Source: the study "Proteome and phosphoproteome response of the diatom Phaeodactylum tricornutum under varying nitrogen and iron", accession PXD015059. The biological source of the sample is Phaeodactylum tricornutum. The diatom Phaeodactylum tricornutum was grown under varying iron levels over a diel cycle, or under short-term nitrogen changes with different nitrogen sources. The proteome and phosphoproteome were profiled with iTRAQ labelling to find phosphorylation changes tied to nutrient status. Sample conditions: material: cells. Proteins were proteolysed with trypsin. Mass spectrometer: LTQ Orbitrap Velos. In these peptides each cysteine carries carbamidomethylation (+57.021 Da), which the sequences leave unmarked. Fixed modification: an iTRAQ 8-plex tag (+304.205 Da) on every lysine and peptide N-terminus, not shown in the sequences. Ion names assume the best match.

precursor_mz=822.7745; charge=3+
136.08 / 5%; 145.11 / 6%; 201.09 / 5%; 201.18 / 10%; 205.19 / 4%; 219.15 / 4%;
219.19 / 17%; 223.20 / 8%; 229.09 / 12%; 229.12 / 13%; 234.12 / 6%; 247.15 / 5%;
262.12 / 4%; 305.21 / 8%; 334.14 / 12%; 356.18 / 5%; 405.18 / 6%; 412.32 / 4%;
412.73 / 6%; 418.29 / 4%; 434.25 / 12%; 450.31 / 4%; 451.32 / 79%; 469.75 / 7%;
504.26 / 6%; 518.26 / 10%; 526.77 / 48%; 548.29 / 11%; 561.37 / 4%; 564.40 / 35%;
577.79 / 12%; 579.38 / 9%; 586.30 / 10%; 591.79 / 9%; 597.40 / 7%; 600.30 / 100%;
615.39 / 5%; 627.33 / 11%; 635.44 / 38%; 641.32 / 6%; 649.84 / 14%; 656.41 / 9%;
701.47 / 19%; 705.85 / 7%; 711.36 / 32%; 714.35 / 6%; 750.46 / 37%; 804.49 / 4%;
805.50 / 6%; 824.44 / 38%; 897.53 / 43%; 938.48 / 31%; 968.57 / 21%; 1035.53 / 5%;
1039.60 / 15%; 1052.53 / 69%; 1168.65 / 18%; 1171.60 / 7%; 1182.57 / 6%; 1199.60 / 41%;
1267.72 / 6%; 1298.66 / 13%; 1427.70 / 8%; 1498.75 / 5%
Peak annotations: 451.32: y_1, 564.40: y_2, 635.44: y_3, 750.46: y_4, 897.53: y_5, 968.57: y_6, 1039.60: y_7, 1168.65: y_8, 1267.72: y_9, 434.25: b_1, 548.29: b_2, 711.36: b_3, 824.44: b_4, 938.48: b_5, 1052.53: b_6, 1199.60: b_7, 1298.66: b_8, 1427.70: b_9, 1498.75: b_10, 1182.57: b_7-NH3, 1171.60: a_7, 201.09: int Q(deam)A, 219.15: int FV-CO, 229.09: int NN, 229.12: int VQ(deam), 234.12: int NF-CO, 247.15: int FV, 262.12: int NF, 334.14: int AFD, 405.18: int AAFD, 136.08: immonium Y, 305.21: cleaved tag
Proposed peptide: ENYLNNFVQ(deam)AAFDAIK
Reliability: near certain
Modified residues: deamidation on Q9
Matched intensity: 63%
Species: Phaeodactylum tricornutum
Observed mass: 2465.302 Da